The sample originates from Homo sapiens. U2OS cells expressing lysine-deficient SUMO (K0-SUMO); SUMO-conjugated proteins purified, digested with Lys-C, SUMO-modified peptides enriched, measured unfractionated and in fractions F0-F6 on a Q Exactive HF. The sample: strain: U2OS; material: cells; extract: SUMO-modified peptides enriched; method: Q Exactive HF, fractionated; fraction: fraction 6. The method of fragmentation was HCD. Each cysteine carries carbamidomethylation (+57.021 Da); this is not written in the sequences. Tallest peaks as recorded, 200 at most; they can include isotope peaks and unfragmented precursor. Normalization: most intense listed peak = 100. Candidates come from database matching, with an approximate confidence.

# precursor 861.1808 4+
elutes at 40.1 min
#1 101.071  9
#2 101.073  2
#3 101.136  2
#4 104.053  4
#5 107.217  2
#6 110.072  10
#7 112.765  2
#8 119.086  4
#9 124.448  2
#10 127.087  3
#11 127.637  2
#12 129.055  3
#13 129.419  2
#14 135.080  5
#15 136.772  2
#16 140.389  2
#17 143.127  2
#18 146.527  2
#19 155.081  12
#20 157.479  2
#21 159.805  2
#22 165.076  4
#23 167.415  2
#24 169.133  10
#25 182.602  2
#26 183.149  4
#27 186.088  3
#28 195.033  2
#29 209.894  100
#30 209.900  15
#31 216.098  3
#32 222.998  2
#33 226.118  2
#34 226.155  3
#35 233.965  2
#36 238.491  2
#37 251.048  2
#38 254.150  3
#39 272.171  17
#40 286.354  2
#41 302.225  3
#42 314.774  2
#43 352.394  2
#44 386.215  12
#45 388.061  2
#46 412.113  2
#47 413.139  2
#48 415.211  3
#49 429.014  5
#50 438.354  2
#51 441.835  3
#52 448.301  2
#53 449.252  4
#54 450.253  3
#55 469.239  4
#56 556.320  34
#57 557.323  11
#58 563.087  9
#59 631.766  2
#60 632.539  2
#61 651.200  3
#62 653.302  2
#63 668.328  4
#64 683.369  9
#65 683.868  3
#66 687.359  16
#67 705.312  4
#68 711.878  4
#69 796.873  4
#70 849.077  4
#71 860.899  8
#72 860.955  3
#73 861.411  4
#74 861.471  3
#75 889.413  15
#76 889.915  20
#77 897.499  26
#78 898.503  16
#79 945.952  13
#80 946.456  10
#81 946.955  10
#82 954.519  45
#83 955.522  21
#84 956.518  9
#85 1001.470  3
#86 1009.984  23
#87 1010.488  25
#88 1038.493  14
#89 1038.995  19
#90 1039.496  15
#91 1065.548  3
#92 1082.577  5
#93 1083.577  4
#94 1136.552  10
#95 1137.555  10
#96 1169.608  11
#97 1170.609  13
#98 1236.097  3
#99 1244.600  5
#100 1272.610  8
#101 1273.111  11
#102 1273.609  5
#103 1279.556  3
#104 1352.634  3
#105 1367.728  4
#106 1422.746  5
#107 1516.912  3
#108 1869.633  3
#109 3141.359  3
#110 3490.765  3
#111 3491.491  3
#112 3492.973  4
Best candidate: GMQGPPHPHGIQGGPGSQGIQGPVSQGPLMGLNPR via the M+1 peak
Estimated confidence: good, 90%
Chemical formula: C147H234N48O44S2; Matched intensity: 62%; Backbone bonds with an ion: 14 of 34; Stretches of unproven order: G1-H7, P8-S17, Q18-G19, P23-V24, P28-L29, G31-L32, P34-R35
Annotation: Q immonium at 101.071, M immonium at 104.053, H immonium at 110.072, int(GP-CO) at 127.087, int(GP) at 155.081, int(QG) at 186.088, int(SQ) at 216.098, int(GPV) at 254.150, y2 at 272.171, y3 at 386.215, y8 2+ at 449.252, int(PVSQG) at 469.239, y5 at 556.320, y5 iso1 at 557.323, y13 2+ at 683.369, y13 2+ iso1 at 683.868, y6 at 687.359, b7 at 705.312, y14 2+ at 711.878, b17 2+ at 796.873, b19 2+ at 889.413, b19 2+ iso1 at 889.915, y8 at 897.499, y8 iso1 at 898.503, b20 2+ at 945.952, b20 2+ iso1 at 946.456, b20 2+ iso2 at 946.955, y9 at 954.519, y9 iso1 at 955.522, y9 iso2 at 956.518, b21-NH3 2+ at 1001.470, b21 2+ at 1009.984, b21 2+ iso1 at 1010.488, b22 2+ at 1038.493, b22 2+ iso1 at 1038.995, b22 2+ iso2 at 1039.496, y10-NH3 at 1065.548, y10 at 1082.577, y10 iso1 at 1083.577, b24 2+ at 1136.552, y11 at 1169.608, y11 iso1 at 1170.609, b27 2+ at 1272.610, b27 2+ iso1 at 1273.111, b27 2+ iso2 at 1273.609, y14 at 1422.746